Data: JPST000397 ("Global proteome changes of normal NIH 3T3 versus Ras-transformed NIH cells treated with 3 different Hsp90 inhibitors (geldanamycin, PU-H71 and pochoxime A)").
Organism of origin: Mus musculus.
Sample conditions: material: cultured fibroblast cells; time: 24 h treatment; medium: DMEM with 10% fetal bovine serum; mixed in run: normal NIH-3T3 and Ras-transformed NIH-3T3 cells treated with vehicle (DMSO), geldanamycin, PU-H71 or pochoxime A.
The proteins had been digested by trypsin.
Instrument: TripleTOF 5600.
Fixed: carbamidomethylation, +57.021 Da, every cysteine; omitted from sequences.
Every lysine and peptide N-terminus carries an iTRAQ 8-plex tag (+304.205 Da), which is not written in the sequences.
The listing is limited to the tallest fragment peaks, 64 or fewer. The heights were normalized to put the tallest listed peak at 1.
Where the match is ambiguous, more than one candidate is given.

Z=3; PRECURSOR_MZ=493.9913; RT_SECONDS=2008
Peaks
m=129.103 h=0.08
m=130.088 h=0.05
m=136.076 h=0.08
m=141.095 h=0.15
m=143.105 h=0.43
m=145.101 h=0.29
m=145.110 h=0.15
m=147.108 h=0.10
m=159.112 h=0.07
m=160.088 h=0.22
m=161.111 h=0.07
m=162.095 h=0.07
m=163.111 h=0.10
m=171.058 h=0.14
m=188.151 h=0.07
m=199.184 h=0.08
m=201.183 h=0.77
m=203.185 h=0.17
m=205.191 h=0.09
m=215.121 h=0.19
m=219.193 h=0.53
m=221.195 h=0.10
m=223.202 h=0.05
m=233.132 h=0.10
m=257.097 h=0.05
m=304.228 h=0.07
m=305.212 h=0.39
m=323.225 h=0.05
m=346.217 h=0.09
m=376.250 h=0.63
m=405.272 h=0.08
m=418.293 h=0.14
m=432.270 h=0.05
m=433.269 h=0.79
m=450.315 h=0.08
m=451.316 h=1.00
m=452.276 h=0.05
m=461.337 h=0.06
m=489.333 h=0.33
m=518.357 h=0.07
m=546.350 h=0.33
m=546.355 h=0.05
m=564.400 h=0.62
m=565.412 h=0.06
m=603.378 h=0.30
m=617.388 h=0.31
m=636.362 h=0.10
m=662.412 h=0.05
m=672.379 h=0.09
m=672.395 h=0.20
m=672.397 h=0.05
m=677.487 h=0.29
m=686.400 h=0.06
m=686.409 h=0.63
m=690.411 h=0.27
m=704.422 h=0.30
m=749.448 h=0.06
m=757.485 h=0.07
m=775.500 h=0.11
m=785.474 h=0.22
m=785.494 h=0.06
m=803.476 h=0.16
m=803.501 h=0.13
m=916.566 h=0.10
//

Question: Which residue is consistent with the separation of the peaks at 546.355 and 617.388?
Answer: Taking the difference yields 71.033, in agreement with alanine (A), residue mass 71.037.

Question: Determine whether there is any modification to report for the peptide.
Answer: None to report.

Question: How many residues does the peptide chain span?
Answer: It has 8 residues.

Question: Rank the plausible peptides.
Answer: QLASVILK (near certain)

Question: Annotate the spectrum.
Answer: intact tag at 305.212 | a1 at 405.272 | b1 at 433.269 | y1 at 451.316 | a2 at 518.357 | b2 at 546.355 | y2 at 564.400 | b3 at 617.388 | y3 at 677.487 | b4-H2O at 686.409 | b4 at 704.422 | a5 at 775.500 | b5-H2O at 785.474 | b5 at 803.501 | b6 at 916.566